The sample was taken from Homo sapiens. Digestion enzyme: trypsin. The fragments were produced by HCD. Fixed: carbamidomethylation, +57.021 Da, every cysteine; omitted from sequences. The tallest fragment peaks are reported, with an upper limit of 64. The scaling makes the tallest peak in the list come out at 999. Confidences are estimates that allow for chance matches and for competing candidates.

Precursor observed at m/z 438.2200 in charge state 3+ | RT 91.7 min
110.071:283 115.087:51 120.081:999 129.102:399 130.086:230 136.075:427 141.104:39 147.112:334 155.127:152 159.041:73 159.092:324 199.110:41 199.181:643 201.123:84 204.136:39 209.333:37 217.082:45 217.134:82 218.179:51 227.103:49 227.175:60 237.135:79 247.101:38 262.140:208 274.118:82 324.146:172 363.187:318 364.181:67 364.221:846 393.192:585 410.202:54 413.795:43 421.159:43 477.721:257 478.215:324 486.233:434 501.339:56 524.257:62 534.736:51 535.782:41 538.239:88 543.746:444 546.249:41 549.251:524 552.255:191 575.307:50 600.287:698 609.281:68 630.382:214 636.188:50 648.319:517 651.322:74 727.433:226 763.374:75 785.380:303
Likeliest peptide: ILDWHVAN(+0.98)TDK, 0.90
Modifications: deamidation on N8
Formula: C59H89N15O19
Monoisotopic mass: 1311.6459 Da
Mass error: -5.9 ppm
Protein: Transaldolase (TALDO1, P37837)
Location: 193-203
Observed mass: 1311.638 Da
Annotated peaks: 600.29: y10 2+, 199.18: a2, 393.19: y7 2+, 549.25: y5, 648.32: y6, 543.75: y9 2+, 486.23: y8 2+, 129.10: y1-H2O, 147.11: y1, 478.22: y4, 159.09: imm. W, 363.19: y3, 785.38: y7, 110.07: imm. H, 477.72: y8-NH3 2+, 130.09: y1-NH3, 262.14: y2, 552.26: int. LDWH, 324.15: int. WH, 538.24: int. DWHV, 237.14: int. HV, 227.18: b2, 534.74: y9-H2O 2+, 217.08: int. N(+0.98)T